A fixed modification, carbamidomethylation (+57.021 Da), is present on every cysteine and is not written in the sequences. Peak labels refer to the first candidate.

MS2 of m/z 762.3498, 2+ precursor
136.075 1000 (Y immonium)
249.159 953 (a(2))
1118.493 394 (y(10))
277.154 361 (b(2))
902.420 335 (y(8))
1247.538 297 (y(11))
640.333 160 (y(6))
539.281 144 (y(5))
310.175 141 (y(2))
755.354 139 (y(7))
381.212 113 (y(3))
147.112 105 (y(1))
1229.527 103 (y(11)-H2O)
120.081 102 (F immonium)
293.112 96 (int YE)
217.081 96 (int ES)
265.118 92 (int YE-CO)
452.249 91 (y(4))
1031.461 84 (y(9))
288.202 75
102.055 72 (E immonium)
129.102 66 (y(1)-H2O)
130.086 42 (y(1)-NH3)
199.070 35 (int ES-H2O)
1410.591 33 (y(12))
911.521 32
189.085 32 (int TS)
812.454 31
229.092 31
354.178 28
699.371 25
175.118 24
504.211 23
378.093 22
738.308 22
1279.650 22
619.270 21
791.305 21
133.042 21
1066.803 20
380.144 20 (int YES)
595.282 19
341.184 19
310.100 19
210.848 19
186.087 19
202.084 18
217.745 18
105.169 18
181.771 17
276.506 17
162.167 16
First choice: LYESEFDTSAAYK (0.99)
Calculated monoisotopic mass: 1522.6828 Da
Matched intensity: 89%
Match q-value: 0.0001

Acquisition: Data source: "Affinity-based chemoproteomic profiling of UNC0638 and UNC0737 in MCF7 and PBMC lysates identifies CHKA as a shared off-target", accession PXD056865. Sample: Homo sapiens. Sample conditions: strain: peripheral blood mononuclear cells; material: whole cell lysate; extract: affinity pull-down on immobilised UNC0965 (biotinylated UNC0638). Enzymatic digestion was performed using trypsin. Spectra from Q Exactive. Fragment m/z values are singly charged equivalents where a charge could be assigned, and as recorded otherwise.